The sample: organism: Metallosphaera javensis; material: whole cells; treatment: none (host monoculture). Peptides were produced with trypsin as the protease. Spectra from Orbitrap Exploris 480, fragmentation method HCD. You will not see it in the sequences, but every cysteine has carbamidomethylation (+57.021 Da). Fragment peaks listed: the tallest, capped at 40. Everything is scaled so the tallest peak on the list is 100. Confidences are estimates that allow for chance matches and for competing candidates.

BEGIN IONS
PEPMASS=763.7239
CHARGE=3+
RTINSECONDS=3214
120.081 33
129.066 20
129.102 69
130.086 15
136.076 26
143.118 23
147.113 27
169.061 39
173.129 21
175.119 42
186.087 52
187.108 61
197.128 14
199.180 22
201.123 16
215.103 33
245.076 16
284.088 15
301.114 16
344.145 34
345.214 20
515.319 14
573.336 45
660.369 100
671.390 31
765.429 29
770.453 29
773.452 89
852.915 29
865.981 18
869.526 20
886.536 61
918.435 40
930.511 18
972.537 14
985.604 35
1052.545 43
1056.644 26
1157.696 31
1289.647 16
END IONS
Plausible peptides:
* GQDEETADGTKTAVILSGELVR - 99%
Modifications: none | Precursor mass error: +0.1 ppm | Intensity explained: 52% | Bonds covered: 12 of 21 | Precursor neutral mass: 2288.150 Da | Residues whose order the peaks leave open: G1-Q2, T6-K11, G18-V21
Peak assignments: 175.119: y1 +R, 573.336: y5, 660.369: y6 +S, 773.452: y7 +L, 886.536: y8 +I, 985.604: y9 +V, 1056.644: y10 +A, 1157.696: y11 +T, 865.981: y17^2, 930.511: y18^2 +E, 1052.545: y20^2 +DE, 186.087: b2 +GQ, 301.114: b3 +D, 169.061: b2-17, 284.088: b3-17, 173.129: int. LS-28, 201.123: int. LS, 245.076: int. DE